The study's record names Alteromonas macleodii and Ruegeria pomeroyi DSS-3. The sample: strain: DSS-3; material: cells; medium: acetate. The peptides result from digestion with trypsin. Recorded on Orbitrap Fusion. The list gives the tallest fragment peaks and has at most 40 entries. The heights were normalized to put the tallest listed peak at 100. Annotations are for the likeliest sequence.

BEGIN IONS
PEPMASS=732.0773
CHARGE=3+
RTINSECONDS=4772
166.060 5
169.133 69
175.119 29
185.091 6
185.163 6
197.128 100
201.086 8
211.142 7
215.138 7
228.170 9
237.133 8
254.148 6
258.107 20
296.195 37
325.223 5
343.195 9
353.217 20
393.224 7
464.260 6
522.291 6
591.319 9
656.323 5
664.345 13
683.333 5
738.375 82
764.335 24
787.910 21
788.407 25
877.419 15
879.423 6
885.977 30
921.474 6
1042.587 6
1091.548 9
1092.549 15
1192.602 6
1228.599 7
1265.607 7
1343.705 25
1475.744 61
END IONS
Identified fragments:
  175.12 y1+
  464.26 y4+
  664.35 y6+
  1265.61 y11+
  1475.74 y13+
  738.38 y13++
  787.91 y14++
  885.98 y16++
  228.17 b2+
  325.22 b3+
  211.14 b2-NH3+
  296.20 internal-VPV
  788.41 y14++ M+1
First choice: VKPVPVVPLTEDQKAEFAAR (0.90)
Elemental formula: C100H164N26O29; Calculated mass: 2193.2158 Da; From protein: Rhamnosyl transferase (SPO3502, Q5LMR1); Precursor neutral mass: 2193.210 Da